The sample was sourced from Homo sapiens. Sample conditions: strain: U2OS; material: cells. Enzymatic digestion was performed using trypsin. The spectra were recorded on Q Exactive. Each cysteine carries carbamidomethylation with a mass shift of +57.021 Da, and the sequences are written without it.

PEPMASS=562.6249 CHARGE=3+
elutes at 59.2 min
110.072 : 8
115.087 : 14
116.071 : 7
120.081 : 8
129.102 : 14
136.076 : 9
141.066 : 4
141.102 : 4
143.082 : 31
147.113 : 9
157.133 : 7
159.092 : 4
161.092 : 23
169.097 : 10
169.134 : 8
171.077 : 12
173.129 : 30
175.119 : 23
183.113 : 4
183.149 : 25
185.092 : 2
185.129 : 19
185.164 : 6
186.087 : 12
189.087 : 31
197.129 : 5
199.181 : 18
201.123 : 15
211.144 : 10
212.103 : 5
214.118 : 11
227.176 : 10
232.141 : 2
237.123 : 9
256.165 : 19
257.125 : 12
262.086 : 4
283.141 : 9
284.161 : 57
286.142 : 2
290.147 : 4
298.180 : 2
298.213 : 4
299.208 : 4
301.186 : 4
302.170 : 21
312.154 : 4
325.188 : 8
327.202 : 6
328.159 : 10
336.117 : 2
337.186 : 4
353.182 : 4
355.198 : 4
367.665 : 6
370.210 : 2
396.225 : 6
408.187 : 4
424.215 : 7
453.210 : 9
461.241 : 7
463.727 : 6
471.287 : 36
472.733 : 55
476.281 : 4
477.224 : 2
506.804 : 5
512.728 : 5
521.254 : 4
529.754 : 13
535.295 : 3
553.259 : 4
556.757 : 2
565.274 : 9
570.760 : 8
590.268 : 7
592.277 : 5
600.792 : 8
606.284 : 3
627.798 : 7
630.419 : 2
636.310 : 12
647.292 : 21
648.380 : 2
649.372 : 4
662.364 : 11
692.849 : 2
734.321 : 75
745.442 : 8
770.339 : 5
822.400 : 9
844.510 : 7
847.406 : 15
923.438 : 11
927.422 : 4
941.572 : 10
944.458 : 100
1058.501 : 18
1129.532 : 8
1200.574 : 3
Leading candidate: TSILAAANPISGHYDR
Conf.: 99%
Molecular formula: C73H116N22O24
Theoretical neutral mass: 1684.8533 Da
Mass error: -0.2 ppm
Intensity explained: 75%
Neutral mass: 1684.853 Da
Fragment ions:
110.072,H immonium
115.087,internal-AA-CO
136.076,Y immonium
143.082,internal-AA
157.133,internal-LA-CO
161.092,a2
171.077,b2-H2O
173.129,internal-SI-CO
175.119,y1
183.113,internal-SI-H2O
183.149,internal-PI-CO
185.129,internal-LA
186.087,internal-AN
189.087,b2
199.181,internal-IL-CO
201.123,internal-SI
211.144,internal-PI
212.103,internal-NP
214.118,internal-AAA
227.176,internal-IL
256.165,internal-LAA
257.125,internal-AAN
283.141,internal-ANP
284.161,b3-H2O
290.147,y2
298.213,internal-ILA
302.170,b3
325.188,internal-NPI
327.202,internal-LAAA
328.159,internal-AAAN
355.198,internal-PISG
367.665,y6 2+
396.225,internal-ANPI
453.210,y3
463.727,y8-H2O 2+
472.733,y8 2+
529.754,y9 2+
556.757,y10-NH3 2+
565.274,y10 2+
590.268,y4
592.277,y11-NH3 2+
600.792,y11 2+
627.798,y12-NH3 2+
636.310,y12 2+
647.292,y5
692.849,y13 2+
734.321,y6
847.406,y7
944.458,y8
1058.501,y9
1129.532,y10
1200.574,y11